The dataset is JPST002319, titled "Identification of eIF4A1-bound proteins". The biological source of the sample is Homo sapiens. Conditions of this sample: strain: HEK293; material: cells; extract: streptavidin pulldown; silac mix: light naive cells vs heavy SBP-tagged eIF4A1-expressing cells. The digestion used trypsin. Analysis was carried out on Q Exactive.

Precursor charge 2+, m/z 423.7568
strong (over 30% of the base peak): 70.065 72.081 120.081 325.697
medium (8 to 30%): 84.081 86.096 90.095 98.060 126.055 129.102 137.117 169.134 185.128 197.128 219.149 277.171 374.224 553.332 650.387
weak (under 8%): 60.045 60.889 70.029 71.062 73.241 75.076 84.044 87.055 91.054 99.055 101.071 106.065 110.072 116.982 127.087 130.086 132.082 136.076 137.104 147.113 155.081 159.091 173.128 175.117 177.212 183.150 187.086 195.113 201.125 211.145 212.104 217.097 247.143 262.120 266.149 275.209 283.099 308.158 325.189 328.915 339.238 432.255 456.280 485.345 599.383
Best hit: VPPPALSR(+10.01)
Match confidence: firm, 98%
Modifications: a heavy SILAC label on R8
Error: -1.0 ppm
Cleavages seen: 5 of 7
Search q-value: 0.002
Protein's organism: Homo sapiens
Observed mass: 845.499 Da
Order taken from the database: A5-S7
Peak annotations: y1+ (185.13), y4+ (456.28), y5+ (553.33), y5++ (277.17), y6+ (650.39), y6++ (325.70), y7++ (374.22), b2+ (197.13), a2+ (169.13), LS-CO internal (173.13), PP internal (195.11), LS internal (201.13), PPA internal (266.15), imm. S (60.05), imm. P (70.07), imm. V (72.08), imm. L/I (86.10)